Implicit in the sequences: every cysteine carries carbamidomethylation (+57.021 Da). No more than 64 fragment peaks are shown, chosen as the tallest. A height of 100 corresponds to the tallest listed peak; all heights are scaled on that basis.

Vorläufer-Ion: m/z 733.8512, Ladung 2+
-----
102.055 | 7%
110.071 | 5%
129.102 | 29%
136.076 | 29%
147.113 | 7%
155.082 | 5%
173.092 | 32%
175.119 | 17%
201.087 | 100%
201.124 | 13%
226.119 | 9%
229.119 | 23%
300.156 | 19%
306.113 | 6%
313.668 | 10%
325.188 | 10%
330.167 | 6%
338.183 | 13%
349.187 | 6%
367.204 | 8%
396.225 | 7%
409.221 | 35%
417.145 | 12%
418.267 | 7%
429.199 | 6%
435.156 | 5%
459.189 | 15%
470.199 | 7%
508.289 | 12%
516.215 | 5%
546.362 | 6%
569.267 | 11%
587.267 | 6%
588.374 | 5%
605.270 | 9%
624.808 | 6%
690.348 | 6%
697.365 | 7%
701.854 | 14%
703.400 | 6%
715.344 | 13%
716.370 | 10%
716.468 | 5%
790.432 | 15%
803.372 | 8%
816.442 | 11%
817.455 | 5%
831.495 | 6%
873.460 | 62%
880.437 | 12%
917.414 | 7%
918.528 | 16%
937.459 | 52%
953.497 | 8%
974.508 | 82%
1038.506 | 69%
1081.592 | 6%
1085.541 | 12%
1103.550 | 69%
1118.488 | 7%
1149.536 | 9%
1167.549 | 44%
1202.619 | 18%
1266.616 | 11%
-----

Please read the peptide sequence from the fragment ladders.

The precursor, m/z 733.8512 with charge state 2+, has neutral mass 1465.688 Da.

y series, read from the C-terminus, starting from water plus a proton (19.018):
y1 175.119: +156.101 = R
y2 338.183: +163.064 = Y
y3 409.221: +71.038 = A
y4 508.289: +99.068 = V
y ion 880.437: +372.148 = maybe W + W
y ion 937.459: +57.022 = G
y ion 1038.506: +101.047 = T
y ion 1167.549: +129.043 = E
y ion 1266.616: +99.067 = V
From the end of the y ladder to the whole peptide (MH+): 200.08 = a mass that would fit A + E

For the b series, read from the N-terminus and start from a proton (1.007):
b2 201.087: +200.080 = a mass that would fit A + E
b3 300.156: +99.069 = V
b4 429.199: +129.043 = E
b6 587.267: +158.068 = a mass that would fit A + S, or G + T

From these steps alone: [gap 200.080]VETG[gap 372.148]VAYR.

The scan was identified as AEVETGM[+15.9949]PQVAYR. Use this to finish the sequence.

AE weighs 200.080, for the gap of 200.080.
M[+15.9949]PQ weighs 372.147, for the gap of 372.148.
The peptide's calculated mass is 1465.687 Da.

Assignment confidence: secure, 99%
Annotated peaks:
175.12  y1
338.18  y2
409.22  y3
508.29  y4
367.20  y6(2+)
880.44  y7
937.46  y8
1038.51  y9
1167.55  y10
1266.62  y11
201.09  b2
300.16  b3
429.20  b4
587.27  b6
716.37  y6-NH3
816.44  y7-CH4SO
873.46  y8-CH4SO
974.51  y9-CH4SO
1103.55  y10-CH4SO
1149.54  y10-H2O
1202.62  y11-CH4SO
624.81  y11-H2O(2+)
173.09  a2
701.85  p-CH4SO(2+)
201.12  int EV-CO
226.12  int PQ
229.12  int EV
306.11  int TGM[+15.9949]
325.19  int PQV
330.17  int VET
396.23  int PQVA
435.16  int ETGM[+15.9949]
102.06  E immonium
136.08  Y immonium
817.46  y7-CH4SO iso1